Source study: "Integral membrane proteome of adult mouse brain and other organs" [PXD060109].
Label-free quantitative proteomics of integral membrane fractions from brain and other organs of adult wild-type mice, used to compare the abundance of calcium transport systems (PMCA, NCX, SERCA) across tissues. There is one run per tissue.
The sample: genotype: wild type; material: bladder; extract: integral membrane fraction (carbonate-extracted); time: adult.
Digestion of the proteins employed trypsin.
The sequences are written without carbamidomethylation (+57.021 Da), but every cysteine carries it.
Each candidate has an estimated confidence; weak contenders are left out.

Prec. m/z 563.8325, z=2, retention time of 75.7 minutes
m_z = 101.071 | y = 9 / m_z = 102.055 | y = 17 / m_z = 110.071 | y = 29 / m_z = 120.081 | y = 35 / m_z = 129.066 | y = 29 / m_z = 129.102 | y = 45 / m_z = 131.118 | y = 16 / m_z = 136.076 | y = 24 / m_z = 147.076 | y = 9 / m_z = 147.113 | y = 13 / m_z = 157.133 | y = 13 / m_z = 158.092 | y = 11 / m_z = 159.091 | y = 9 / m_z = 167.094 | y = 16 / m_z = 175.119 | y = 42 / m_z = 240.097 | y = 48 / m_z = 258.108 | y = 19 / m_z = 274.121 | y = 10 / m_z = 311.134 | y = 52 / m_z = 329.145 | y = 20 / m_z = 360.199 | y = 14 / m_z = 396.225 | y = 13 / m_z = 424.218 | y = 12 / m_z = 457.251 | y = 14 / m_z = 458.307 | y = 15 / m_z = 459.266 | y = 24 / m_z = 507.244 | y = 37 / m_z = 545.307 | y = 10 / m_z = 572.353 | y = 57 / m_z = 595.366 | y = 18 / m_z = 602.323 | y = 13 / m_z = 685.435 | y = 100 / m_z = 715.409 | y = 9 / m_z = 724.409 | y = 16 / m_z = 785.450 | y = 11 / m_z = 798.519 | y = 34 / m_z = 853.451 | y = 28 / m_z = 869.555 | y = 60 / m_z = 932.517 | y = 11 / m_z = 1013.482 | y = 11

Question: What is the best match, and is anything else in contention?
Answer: EQAIILVNAR [0.99]

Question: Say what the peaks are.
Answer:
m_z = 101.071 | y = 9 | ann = imm. Q / m_z = 102.055 | y = 17 | ann = a1 / m_z = 110.071 | y = 29 | ann = ? / m_z = 120.081 | y = 35 | ann = ? / m_z = 129.066 | y = 29 | ann = ? / m_z = 129.102 | y = 45 | ann = ? / m_z = 131.118 | y = 16 | ann = ? / m_z = 136.076 | y = 24 | ann = ? / m_z = 147.076 | y = 9 | ann = ? / m_z = 147.113 | y = 13 | ann = ? / m_z = 157.133 | y = 13 | ann = ? / m_z = 158.092 | y = 11 | ann = y1-NH3 / m_z = 159.091 | y = 9 | ann = ? / m_z = 167.094 | y = 16 | ann = ? / m_z = 175.119 | y = 42 | ann = y1 / m_z = 240.097 | y = 48 | ann = b2-H2O / m_z = 258.108 | y = 19 | ann = b2 / m_z = 274.121 | y = 10 | ann = ? / m_z = 311.134 | y = 52 | ann = b3-H2O / m_z = 329.145 | y = 20 | ann = b3 / m_z = 360.199 | y = 14 | ann = y3 / m_z = 396.225 | y = 13 | ann = ? / m_z = 424.218 | y = 12 | ann = b4-H2O / m_z = 457.251 | y = 14 | ann = ? / m_z = 458.307 | y = 15 | ann = ? / m_z = 459.266 | y = 24 | ann = y4 / m_z = 507.244 | y = 37 | ann = ? / m_z = 545.307 | y = 10 | ann = ? / m_z = 572.353 | y = 57 | ann = y5 / m_z = 595.366 | y = 18 | ann = ? / m_z = 602.323 | y = 13 | ann = ? / m_z = 685.435 | y = 100 | ann = y6 / m_z = 715.409 | y = 9 | ann = ? / m_z = 724.409 | y = 16 | ann = ? / m_z = 785.450 | y = 11 | ann = ? / m_z = 798.519 | y = 34 | ann = y7 / m_z = 853.451 | y = 28 | ann = ? / m_z = 869.555 | y = 60 | ann = y8 / m_z = 932.517 | y = 11 | ann = ? / m_z = 1013.482 | y = 11 | ann = ?

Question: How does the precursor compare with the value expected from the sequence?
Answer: Calculated m/z 563.8326 implies an error of -0.1 ppm.

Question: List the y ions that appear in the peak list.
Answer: y1, y3, y4, y5, y6, y7 and y8.

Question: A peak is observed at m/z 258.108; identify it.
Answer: You are looking at b2 at m/z 258.108, which corresponds to the first 2 residues (EQ), charge 1+.

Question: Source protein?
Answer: Utrophin (Utrn, E9Q6R7), residues 1709 to 1718.